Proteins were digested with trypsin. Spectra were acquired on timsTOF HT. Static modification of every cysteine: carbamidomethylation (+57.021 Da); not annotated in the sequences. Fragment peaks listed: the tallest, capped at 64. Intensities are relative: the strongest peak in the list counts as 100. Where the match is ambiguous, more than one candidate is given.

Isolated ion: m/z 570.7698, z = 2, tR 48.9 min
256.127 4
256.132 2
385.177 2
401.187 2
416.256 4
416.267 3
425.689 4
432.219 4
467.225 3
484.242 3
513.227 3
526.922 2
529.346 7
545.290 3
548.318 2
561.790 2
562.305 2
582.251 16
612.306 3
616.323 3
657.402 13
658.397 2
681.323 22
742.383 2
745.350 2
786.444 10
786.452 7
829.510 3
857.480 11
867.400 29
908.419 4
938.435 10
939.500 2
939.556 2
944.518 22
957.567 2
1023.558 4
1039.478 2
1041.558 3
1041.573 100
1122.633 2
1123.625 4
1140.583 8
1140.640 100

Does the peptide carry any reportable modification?
No.

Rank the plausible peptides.
TTAWVDYER [0.99]

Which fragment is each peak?
467.225 is y3+, 582.251 is y4+, 681.323 is y5+, 867.400 is y6+, 938.435 is y7+, 1039.478 is y8+, 425.689 is y6-NH3++, 256.127 is b3-H2O+
Apparently also in the isolation window: VPSAEQIAAVR, charge 2, m/z 570.82; its peaks: 484.242 is b5+, 529.346 is y5+, 657.402 is y6+, 786.444 is y7+, 857.480 is y8+, 944.518 is y9+, 1041.573 is y10+